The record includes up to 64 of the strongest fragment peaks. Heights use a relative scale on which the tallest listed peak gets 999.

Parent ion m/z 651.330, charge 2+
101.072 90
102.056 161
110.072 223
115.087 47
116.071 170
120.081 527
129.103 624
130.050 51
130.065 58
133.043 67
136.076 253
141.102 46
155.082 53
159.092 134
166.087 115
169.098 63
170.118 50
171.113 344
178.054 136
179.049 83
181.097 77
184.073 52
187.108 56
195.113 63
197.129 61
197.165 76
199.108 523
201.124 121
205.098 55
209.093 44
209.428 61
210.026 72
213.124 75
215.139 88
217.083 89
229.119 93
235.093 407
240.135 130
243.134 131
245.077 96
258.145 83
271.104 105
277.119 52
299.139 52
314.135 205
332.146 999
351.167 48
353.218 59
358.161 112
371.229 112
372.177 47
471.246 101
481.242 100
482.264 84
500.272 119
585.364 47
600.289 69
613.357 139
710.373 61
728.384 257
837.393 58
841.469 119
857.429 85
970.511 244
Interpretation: KEIEIDIEPTD
Match probability: 99%
Formula: C56H92N12O23 | Theoretical neutral mass: 1300.6398 Da | Share of listed intensity explained: 40% | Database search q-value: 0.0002 | Observed mass: 1300.645 Da
Fragment annotation:
101.072 90 n/a
102.056 161 imm(E)
110.072 223 n/a
115.087 47 n/a
116.071 170 n/a
120.081 527 n/a
129.103 624 n/a
130.050 51 n/a
130.065 58 n/a
133.043 67 n/a
136.076 253 n/a
141.102 46 n/a
155.082 53 n/a
159.092 134 n/a
166.087 115 n/a
169.098 63 n/a
170.118 50 n/a
171.113 344 n/a
178.054 136 n/a
179.049 83 n/a
181.097 77 n/a
184.073 52 n/a
187.108 56 n/a
195.113 63 n/a
197.129 61 n/a
197.165 76 n/a
199.108 523 n/a
201.124 121 n/a
205.098 55 n/a
209.093 44 n/a
209.428 61 n/a
210.026 72 n/a
213.124 75 n/a
215.139 88 n/a
217.083 89 y(2)-H2O
229.119 93 n/a
235.093 407 y(2)
240.135 130 b(2)-H2O
243.134 131 n/a
245.077 96 n/a
258.145 83 b(2)
271.104 105 n/a
277.119 52 n/a
299.139 52 n/a
314.135 205 y(3)-H2O
332.146 999 y(3)
351.167 48 n/a
353.218 59 b(3)-H2O
358.161 112 int. EID
371.229 112 b(3)
372.177 47 int. EIE
471.246 101 int. IEID
481.242 100 n/a
482.264 84 b(4)-H2O
500.272 119 b(4)
585.364 47 a(5)
600.289 69 n/a
613.357 139 b(5)
710.373 61 b(6)-H2O
728.384 257 b(6)
837.393 58 n/a
841.469 119 b(7)
857.429 85 n/a
970.511 244 b(8)

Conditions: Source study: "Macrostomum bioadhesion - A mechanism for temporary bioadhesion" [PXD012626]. The specimen is from Macrostomum lignano. The sample: strain: DV1; material: tail tissue; extract: deglycosylated. The protease here was Lys-N. The peptide ions were fragmented by HCD; the mass spectrometer was Q Exactive.